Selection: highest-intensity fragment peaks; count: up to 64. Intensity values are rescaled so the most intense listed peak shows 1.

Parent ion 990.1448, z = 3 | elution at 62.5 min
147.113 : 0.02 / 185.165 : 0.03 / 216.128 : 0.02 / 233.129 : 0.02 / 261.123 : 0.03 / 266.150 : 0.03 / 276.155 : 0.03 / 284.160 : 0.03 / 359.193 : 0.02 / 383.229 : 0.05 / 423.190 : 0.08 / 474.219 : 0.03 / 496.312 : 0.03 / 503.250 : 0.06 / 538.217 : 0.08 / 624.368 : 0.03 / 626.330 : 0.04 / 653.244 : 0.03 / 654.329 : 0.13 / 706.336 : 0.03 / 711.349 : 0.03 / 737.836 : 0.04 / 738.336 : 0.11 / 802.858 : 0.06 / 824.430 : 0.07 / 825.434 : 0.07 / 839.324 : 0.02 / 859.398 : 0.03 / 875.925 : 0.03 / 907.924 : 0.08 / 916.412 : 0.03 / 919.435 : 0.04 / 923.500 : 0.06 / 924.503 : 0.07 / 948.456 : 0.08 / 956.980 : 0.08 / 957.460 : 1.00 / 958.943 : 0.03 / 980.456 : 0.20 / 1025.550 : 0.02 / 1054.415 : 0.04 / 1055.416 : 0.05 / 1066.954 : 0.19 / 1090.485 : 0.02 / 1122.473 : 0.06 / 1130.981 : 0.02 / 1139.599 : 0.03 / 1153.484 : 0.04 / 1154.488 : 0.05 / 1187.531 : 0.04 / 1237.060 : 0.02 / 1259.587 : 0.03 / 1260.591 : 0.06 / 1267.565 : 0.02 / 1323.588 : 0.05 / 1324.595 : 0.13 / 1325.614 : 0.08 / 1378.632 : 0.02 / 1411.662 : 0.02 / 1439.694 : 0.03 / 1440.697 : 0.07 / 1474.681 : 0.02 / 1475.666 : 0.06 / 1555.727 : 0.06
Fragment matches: 1066.95 (y20²⁺); 1122.47 (y21-NH3²⁺); 1187.53 (y22²⁺); 706.34 (y6-H2O); 496.31 (b5); 185.17 (a2); 1411.66 (b27²⁺); 147.11 (y1); 1130.98 (y21²⁺); 1237.06 (y23²⁺); 1378.63 (y26²⁺)
Possible sequences:
#1 VIPSVVIQPASNNEGEGEHEGTVDAEYK, 60%
#2 something unlisted, 40%
Another precursor seems to contribute: YPIEHGIITNWDDM(ox)EK (2+, m/z 988.96): 261.12 (b2); 276.16 (y2); 423.19 (y3); 503.25 (b4); 538.22 (y4); 653.24 (y5); 839.32 (y6); 923.50 (b8); 1054.42 (y8); 1439.69 (b12)

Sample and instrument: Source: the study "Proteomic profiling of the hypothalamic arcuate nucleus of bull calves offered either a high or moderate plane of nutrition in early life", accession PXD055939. The sample comes from Bos taurus. The sample: material: hypothalamic arcuate nucleus. Protease for the digest: trypsin. MS instrument: Q Exactive HF | fragmentation: HCD.